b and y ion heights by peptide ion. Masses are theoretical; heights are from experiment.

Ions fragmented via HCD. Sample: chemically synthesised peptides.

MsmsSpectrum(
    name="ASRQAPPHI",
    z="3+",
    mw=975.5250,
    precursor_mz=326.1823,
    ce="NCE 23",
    ms2=[(132.102,0.03,"y_1"),(159.076,0.03,"b_2"),(222.122,0.11,"b_4^2"),(232.137,0.16,"y_4^2"),(257.640,0.10,"b_5^2"),(269.161,0.45,"y_2"),(306.167,0.07,"b_6^2"),(315.178,0.04,"b_3"),(354.693,0.04,"b_7^2"),(366.214,0.45,"y_3"),(409.735,0.13,"y_7^2"),(443.236,0.41,"b_4"),(453.251,0.89,"y_8^2"),(463.266,1.00,"y_4"),(514.273,0.28,"b_5"),(534.303,0.05,"y_5")]
)

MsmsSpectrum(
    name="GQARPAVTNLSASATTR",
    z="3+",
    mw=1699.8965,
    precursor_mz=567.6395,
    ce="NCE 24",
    ms2=[(175.119,0.02,"y_1"),(186.087,0.03,"b_2"),(276.167,0.02,"y_2"),(303.664,0.02,"y_6^2"),(340.696,0.05,"b_7^2"),(347.180,0.03,"y_7^2"),(377.214,0.11,"y_3"),(391.219,0.08,"b_8^2"),(403.722,0.04,"y_8^2"),(413.226,0.03,"b_4"),(448.251,0.44,"y_4"),(504.783,0.51,"b_10^2"),(511.267,0.03,"y_10^2"),(535.283,0.53,"y_5"),(548.299,0.26,"b_11^2"),(581.315,0.03,"b_6"),(583.817,0.05,"b_12^2"),(606.321,0.57,"y_6"),(627.333,0.03,"b_13^2"),(644.846,0.01,"y_13^2"),(662.852,0.01,"b_14^2"),(680.384,0.22,"b_7"),(693.353,1.00,"y_7"),(758.416,0.04,"y_15^2"),(781.432,0.10,"b_8"),(806.437,0.10,"y_8"),(895.474,0.31,"b_9"),(920.480,0.05,"y_9"),(1008.559,0.04,"b_10"),(1021.527,0.01,"y_10")]
)

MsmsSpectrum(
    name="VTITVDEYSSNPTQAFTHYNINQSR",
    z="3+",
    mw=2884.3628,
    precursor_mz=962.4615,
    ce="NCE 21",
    ms2=[(201.123,0.15,"b_2"),(314.207,0.04,"b_3"),(415.255,0.24,"b_4"),(504.252,0.02,"y_4"),(514.324,0.14,"b_5"),(516.255,0.02,"y_8^2"),(566.778,0.02,"y_9^2"),(629.350,0.09,"b_6"),(640.313,0.05,"y_10^2"),(675.831,0.06,"y_11^2"),(731.379,0.02,"y_6"),(739.860,0.02,"y_12^2"),(758.393,0.07,"b_7"),(790.384,0.04,"y_13^2"),(838.911,0.35,"y_14^2"),(894.443,0.03,"y_7"),(895.932,0.18,"y_15^2"),(921.456,0.05,"b_8"),(939.448,0.33,"y_16^2"),(982.964,0.61,"y_17^2"),(1008.488,0.03,"b_9"),(1031.502,0.02,"y_8"),(1064.496,0.48,"y_18^2"),(1129.017,0.23,"y_19^2"),(1132.549,0.02,"y_9"),(1186.531,1.00,"y_20^2"),(1191.566,0.02,"b_21^2"),(1209.563,0.02,"b_11"),(1236.065,0.29,"y_21^2"),(1279.618,0.01,"y_10"),(1286.589,0.32,"y_22^2"),(1343.131,0.07,"y_23^2"),(1393.654,0.01,"y_24^2")]
)

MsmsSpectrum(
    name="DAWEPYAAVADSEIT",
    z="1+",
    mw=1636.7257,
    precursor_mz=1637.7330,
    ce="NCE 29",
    ms2=[(373.151,0.16,"b_3"),(502.193,0.15,"b_4"),(599.246,0.08,"b_5"),(734.357,0.07,"y_7"),(762.309,0.12,"b_6"),(833.346,0.35,"b_7"),(904.384,1.00,"b_8"),(1003.452,0.74,"b_9"),(1074.489,0.15,"b_10"),(1136.547,0.39,"y_11"),(1276.548,0.07,"b_12"),(1518.675,0.07,"b_14")]
)

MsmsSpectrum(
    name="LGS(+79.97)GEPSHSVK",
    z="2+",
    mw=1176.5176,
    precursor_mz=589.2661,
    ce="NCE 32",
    ms2=[(147.113,0.11,"y_1"),(171.113,0.07,"b_2"),(246.181,0.04,"y_2"),(327.682,0.09,"y_6^2"),(333.213,0.10,"y_3"),(338.111,0.05,"b_3"),(420.714,0.01,"y_8^2"),(470.272,0.05,"y_4"),(504.213,0.02,"y_9^2"),(524.175,0.05,"b_5"),(532.724,0.02,"y_10^2"),(557.304,0.05,"y_5"),(654.357,1.00,"y_6"),(783.400,0.04,"y_7"),(840.421,0.13,"y_8"),(1007.419,0.02,"y_9"),(1064.441,0.02,"y_10")]
)

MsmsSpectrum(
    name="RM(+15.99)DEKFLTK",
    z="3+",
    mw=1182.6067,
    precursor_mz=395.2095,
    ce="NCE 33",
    ms2=[(147.113,0.67,"y_1"),(248.160,1.00,"y_2"),(254.660,0.02,"y_4^2"),(304.144,0.06,"b_2"),(318.708,0.06,"y_5^2"),(338.658,0.02,"b_5^2"),(361.245,0.43,"y_3"),(383.229,0.06,"y_6^2"),(412.192,0.18,"b_6^2"),(419.171,0.80,"b_3"),(468.734,0.06,"b_7^2"),(508.313,0.57,"y_4"),(548.213,0.29,"b_4"),(636.408,0.08,"y_5"),(676.308,0.14,"b_5"),(823.377,0.04,"b_6")]
)

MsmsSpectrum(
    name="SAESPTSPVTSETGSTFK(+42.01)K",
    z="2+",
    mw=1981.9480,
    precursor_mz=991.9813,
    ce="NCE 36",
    ms2=[(147.113,0.12,"y_1"),(159.076,0.71,"b_2"),(288.119,0.47,"b_3"),(317.218,0.69,"y_2"),(375.151,0.23,"b_4"),(464.287,0.31,"y_3"),(565.334,0.27,"y_4"),(573.251,0.05,"b_6"),(652.366,0.24,"y_5"),(660.284,0.04,"b_7"),(662.343,0.20,"y_12^2"),(709.388,0.41,"y_6"),(810.436,0.55,"y_7"),(939.478,0.24,"y_8"),(1026.510,0.50,"y_9"),(1127.558,0.86,"y_10"),(1226.626,0.15,"y_11"),(1323.679,1.00,"y_12"),(1410.711,0.23,"y_13"),(1511.759,0.13,"y_14"),(1608.812,0.17,"y_15")]
)